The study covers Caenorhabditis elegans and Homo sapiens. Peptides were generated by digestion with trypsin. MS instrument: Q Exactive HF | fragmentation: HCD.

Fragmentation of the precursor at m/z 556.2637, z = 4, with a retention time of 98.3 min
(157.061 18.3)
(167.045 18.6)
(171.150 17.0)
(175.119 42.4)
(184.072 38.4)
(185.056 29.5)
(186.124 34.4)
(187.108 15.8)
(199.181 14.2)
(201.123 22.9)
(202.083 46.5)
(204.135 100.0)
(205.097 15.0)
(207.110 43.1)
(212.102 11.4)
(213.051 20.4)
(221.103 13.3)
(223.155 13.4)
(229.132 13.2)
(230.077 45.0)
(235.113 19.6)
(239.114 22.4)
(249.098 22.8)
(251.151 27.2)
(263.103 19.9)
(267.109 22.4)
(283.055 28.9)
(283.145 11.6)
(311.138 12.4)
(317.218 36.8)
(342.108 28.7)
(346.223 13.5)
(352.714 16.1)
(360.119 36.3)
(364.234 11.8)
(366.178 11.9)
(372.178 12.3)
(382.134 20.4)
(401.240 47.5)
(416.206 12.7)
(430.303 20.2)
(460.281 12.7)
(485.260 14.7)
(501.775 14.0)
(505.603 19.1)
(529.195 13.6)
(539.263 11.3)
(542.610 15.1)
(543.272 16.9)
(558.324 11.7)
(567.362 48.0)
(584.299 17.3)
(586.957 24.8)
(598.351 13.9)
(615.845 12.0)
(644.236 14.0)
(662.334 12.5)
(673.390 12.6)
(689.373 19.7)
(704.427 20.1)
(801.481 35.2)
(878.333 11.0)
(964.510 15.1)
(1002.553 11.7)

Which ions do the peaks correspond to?
ion	m/z
y2	204.135
y5	567.362
y7^2	401.240
a2	202.083
b2	230.077
y3	317.218
y7	801.481
y2-18	186.124
y15^3	586.957
b2-17	213.051
int(DEH)	382.134
y4	430.303
y6	704.427
y12^2	689.373
y13^3	505.603
y6^2	352.714
y2-17	187.108
int(PHHL)	485.260
y9^2	501.775
int(PHHLI)	598.351
int(PHH)	372.178
y11^2	615.845
int(HLI)	364.234
y10^2	558.324
y9	1002.553

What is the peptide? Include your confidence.
NDSFDEHFDLSNPHHLIGK
Probability correct: 0.99
Also possible: nothing close

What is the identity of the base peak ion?
Assignment for m/z 204.135: y2, i.e. the last 2 residues (GK), charge 1+.

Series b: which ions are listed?
b2.

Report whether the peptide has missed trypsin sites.
There are none.